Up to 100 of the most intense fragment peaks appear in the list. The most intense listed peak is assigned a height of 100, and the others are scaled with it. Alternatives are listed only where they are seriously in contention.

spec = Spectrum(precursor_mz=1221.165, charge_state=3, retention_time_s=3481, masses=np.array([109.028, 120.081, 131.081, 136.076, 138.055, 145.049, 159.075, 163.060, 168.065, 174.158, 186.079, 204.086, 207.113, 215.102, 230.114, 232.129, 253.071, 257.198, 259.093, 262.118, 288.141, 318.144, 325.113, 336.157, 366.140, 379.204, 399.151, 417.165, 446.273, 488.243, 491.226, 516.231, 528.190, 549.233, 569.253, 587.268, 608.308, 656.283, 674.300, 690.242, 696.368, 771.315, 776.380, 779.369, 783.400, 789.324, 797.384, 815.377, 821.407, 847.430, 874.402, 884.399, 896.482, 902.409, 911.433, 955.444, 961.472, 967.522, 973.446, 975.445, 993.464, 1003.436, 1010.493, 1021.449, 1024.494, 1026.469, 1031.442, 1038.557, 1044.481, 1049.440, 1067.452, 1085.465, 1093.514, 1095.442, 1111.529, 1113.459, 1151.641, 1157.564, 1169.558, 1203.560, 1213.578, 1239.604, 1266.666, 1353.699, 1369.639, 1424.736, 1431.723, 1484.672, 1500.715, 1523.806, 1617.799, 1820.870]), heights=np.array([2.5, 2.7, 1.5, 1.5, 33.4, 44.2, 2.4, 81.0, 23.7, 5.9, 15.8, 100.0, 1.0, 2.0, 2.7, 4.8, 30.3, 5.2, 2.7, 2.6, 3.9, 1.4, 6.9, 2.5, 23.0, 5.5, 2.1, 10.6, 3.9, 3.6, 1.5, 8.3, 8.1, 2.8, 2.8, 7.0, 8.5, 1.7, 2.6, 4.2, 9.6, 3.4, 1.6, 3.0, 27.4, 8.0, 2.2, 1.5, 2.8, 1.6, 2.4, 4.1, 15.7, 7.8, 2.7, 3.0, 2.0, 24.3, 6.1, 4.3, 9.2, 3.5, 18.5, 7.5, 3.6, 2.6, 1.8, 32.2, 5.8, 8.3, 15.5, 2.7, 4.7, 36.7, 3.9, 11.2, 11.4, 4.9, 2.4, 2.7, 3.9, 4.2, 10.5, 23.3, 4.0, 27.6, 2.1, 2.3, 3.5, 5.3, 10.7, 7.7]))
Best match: AYTINSFNVTQFNV carrying about 2043 Da of N-glycan of unsettled composition, taking the precursor as the M+1 isotope peak
Estimated confidence: fairly confident, 90%
Runners-up: none close
Measured neutral mass: 3660.473 Da
Fragment matches: HexNAc oxonium at 204.086; HexNAc fragment oxonium at 138.055; HexNAc-2H2O oxonium at 168.065; HexHexNAc oxonium at 366.140; b9 at 1010.493; HexNAc-H2O oxonium at 186.079; Y0 at 1617.799; b9-NH3 at 993.464; y5 at 608.308; Hex2HexNAc oxonium at 528.190; Y1 at 1820.870; y3 at 379.204; y2 at 232.129; b10-H2O at 1093.514; b11 at 1239.604; b12-NH3 at 1369.639; b10 at 1111.529; b13 at 1500.715; b7-H2O at 779.369; y7 at 821.407; b8 at 911.433; immonium F at 120.081; b3 at 336.157; y10 at 1169.558; b7 at 797.384; y2-NH3 at 215.102; int. TQFN at 491.226; immonium Y at 136.076; b3-H2O at 318.144; a2 at 207.113

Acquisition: The enzyme used for digestion was trypsin.